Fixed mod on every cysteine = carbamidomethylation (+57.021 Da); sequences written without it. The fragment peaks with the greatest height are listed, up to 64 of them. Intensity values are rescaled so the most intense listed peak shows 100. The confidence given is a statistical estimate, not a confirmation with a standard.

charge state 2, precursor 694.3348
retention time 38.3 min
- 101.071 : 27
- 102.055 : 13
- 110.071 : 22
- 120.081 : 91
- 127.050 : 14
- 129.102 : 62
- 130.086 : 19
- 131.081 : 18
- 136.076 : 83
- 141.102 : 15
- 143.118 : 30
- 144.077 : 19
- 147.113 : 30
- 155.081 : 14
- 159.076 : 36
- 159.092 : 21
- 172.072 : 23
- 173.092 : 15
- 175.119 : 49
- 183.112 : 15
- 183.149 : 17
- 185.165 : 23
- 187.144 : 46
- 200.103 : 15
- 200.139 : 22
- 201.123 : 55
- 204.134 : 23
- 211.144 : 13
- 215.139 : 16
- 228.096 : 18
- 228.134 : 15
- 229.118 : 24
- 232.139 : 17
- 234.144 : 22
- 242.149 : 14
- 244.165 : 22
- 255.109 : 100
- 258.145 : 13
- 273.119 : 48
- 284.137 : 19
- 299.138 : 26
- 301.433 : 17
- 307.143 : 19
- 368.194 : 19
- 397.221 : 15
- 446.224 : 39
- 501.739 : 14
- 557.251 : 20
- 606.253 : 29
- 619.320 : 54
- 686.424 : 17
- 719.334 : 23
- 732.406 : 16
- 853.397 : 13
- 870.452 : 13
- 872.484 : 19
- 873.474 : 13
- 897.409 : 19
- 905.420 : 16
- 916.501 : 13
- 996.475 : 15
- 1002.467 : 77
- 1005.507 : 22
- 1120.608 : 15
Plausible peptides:
1) NGTLPWLCPDSK [0.99]
PTMs: only the fixed ones; Elemental formula: C61H94N16O19S; Calculated monoisotopic mass: 1386.6602 Da; Precursor mass error: -3.7 ppm; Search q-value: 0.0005; Observed mass: 1386.655 Da; Residues the ladder does not order: N1-G2, P9-D10
Peak assignments: 147.113 y1 | 234.144 y2 | 446.224 y4 | 606.253 y5 | 719.334 y6 | 905.420 y7 | 1002.467 y8 | 501.739 y8++ | 172.072 b2 | 273.119 b3 | 129.102 y1-H2O | 130.086 y1-NH3 | 255.109 b3-H2O | 368.194 b4-H2O | 144.077 a2 | 397.221 internal LPW | 557.251 internal PWLC | 159.092 W immonium

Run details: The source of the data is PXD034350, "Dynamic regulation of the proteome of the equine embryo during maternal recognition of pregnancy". The sample is from Equus caballus. The sample: material: embryo (conceptus). Enzymatic digestion was performed using trypsin. Instrument used: Q Exactive HF. Fragmentation used: HCD.